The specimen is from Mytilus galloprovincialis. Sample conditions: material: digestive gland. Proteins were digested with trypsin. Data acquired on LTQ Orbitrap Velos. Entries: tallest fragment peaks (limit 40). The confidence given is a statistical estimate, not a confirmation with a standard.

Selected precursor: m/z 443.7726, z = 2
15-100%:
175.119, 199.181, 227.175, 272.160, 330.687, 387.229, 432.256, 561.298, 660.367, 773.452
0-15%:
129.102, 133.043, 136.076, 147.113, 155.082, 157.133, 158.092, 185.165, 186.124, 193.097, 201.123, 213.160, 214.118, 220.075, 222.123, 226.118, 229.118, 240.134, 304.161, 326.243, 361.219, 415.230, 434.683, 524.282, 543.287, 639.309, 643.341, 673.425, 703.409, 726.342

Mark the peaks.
{"158.092": "y1-17", "175.119": "y1", "185.165": "internal LV-28", "199.181": "a2", "201.123": "internal VE-28", "213.160": "internal LV", "227.175": "b2", "229.118": "internal VE", "304.161": "y2", "326.243": "b3", "330.687": "y5^2", "387.229": "y6^2", "415.230": "y3-17", "432.256": "y3", "543.287": "y4-18", "561.298": "y4", "643.341": "y5-17", "660.367": "y5", "773.452": "y6"}

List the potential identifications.
LLVEKER
Assignment confidence: confident

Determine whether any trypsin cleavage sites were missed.
The missed-cleavage count is 1, with no cut after K5.

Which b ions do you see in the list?
b2 and b3.

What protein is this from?
Heat shock protein 90 (hsp90-2, C0Z203), residues 217 to 223 (other genes whose proteins hold it: 1).